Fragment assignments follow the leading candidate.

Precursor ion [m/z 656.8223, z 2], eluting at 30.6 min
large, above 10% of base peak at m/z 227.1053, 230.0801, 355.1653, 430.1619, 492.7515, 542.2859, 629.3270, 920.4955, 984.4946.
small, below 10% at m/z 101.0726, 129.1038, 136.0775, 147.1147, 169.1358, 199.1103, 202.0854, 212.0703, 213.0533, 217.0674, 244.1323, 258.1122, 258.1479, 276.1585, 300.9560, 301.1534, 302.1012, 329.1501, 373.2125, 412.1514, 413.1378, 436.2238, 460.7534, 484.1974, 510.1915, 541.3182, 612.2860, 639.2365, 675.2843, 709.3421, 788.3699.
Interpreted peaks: 147.1147 is y1 +K, 276.1585 is y2 +E, 675.2843 is y5 +M[+15.9949]HD, 788.3699 is y6 +I, 984.4946 is y8 +PV, 492.7515 is y8^2, 542.2859 is y9^2 +V, 230.0801 is b2 +DN, 329.1501 is b3 +V, 129.1038 is y1-18, 258.1479 is y2-18, 920.4955 is y8-64, 460.7534 is y8-64^2, 212.0703 is b2-18, 213.0533 is b2-17, 202.0854 is a2, 301.1534 is a3, 709.3421 is int(PVIM[+15.9949]HD)
Leading candidate: DNVPVIM[+15.9949]HDEK
ID confidence: 99%
Chemical formula: C55H89N15O20S; Explained intensity: 62%; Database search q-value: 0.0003; Measured neutral mass: 1311.630 Da; Residues the ladder does not order: D1-N2, P4-V5, M7-D9

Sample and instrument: The sample: material: bacterial cells; medium: meat simulation medium; time: exponential growth phase. Digested with trypsin. The peptide ions were fragmented by HCD; the mass spectrometer was Q Exactive HF-X.